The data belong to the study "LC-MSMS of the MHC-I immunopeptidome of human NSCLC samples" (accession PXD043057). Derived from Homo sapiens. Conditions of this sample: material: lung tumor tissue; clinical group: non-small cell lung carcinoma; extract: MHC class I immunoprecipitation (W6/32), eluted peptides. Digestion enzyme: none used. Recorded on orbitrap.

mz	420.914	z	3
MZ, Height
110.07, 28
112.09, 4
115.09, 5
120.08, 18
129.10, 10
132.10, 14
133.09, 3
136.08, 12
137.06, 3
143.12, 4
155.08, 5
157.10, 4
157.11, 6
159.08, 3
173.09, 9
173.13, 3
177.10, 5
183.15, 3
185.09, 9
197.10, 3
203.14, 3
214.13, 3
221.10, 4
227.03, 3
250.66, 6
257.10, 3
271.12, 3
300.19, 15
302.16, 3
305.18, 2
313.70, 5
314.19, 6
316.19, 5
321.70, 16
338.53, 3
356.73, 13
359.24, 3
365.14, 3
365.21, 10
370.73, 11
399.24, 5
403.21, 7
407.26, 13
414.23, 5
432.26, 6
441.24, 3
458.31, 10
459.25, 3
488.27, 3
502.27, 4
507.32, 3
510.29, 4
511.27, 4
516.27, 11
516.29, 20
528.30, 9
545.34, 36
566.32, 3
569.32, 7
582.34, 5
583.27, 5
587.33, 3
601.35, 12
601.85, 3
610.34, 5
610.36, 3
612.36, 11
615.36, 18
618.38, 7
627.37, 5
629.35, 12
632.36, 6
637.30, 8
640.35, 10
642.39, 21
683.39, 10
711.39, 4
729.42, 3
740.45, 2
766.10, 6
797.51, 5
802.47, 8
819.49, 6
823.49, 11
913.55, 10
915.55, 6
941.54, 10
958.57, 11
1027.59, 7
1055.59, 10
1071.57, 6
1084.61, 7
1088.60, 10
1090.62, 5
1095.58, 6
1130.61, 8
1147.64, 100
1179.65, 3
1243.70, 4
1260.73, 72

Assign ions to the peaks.
y1 +L = 132.10 | y5 = 516.29 | y6 +V = 615.36 | b2^2 +RR = 157.11 | b7 = 802.47 | b8 +R = 958.57 | b3-NH3 = 459.25 | b4-NH3 = 516.27 | b5-NH3 = 629.35 | b8-NH3 = 941.54 | b9-NH3 = 1055.59 | b9-NH3^2 = 528.30 | parent = 1260.73 | Imm-R-NH3 = 112.09 | Imm-Y = 136.08

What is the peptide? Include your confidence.
RRYGLVGRNGL - 99%

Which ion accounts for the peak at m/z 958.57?
The ion b8 gives the peak at m/z 958.57; it corresponds to the first 8 residues (RRYGLVGR), charge 1+.